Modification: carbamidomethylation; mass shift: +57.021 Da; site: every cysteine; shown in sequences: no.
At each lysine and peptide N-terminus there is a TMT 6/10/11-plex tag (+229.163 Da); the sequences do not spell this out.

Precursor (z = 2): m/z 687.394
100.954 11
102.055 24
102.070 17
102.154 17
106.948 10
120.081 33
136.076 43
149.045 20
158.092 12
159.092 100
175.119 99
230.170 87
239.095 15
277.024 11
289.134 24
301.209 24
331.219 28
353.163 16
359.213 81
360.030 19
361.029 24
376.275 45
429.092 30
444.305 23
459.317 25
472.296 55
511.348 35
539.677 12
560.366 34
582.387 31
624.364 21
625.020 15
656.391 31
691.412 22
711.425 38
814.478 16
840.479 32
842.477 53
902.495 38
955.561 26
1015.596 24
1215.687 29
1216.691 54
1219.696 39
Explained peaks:
159.092 imm. W
175.119 y1
230.170 tag ion
359.213 b1
472.296 b2
842.477 b5
902.495 y7
656.391 b4
331.219 a1
955.561 b6
102.055 imm. E
1015.596 y8
289.134 y2-NH3
444.305 a2
814.478 a5
158.092 y1-NH3
Peptide: ELPSWILMR (99%)
PTMs: only the fixed ones; Calculated monoisotopic mass: 1372.7740 Da; Cleavages seen: 6 of 8; Order not fixed by the main ion series: P3-S4, L7-M8

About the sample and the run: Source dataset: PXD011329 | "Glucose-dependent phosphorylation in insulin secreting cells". The sample was obtained from Rattus norvegicus. Experimental condition: strain: INS-1E; material: cell lysate; medium: Krebs-Ringer bicarbonate HEPES buffer; multiplexed conditions: high glucose 16.7 mM and low glucose 2.5 mM at 5, 30 and 60 min. Digestion enzyme: trypsin. The spectra were recorded on LTQ Orbitrap Elite.